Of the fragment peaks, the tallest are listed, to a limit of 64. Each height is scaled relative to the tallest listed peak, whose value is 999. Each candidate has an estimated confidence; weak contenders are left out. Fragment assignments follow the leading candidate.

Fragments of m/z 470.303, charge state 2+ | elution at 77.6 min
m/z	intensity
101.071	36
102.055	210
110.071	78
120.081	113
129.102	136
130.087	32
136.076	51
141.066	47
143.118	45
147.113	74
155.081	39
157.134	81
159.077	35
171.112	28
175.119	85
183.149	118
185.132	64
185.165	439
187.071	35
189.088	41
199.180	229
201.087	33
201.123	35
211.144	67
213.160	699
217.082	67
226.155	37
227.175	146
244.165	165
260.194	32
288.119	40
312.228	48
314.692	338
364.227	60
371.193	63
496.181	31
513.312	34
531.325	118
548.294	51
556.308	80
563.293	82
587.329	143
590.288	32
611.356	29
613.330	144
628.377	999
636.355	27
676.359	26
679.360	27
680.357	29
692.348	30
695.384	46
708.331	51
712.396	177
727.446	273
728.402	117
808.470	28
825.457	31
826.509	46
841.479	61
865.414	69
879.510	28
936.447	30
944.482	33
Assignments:
y1 +R 175.119
y5 531.325
y6 +P 628.377
y6(2+) 314.692
y7 +V 727.446
y7(2+) 364.227
y8 +V 826.509
b2 +LV 213.160
b3 +V 312.228
y5-18 513.312
y6-17 611.356
a2 185.165
internal PG 155.081
internal VT 201.123
Putative peptide: LVVPGVTVR
Certainty: 0.99
Mods: none | Share of listed intensity explained: 48%
Likely also present: ADGLHLSGNAEALSEAIDKHAPK (5+, m/z 469.64): y1 147.113, b2 187.071, y2 244.165, y6 695.384, y7 808.470, b9 865.414, y8 879.510, b10 936.447

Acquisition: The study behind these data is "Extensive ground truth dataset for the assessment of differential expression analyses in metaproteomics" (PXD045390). Proteolysis: trypsin. Spectra were recorded on Orbitrap Exploris 480 using HCD fragmentation.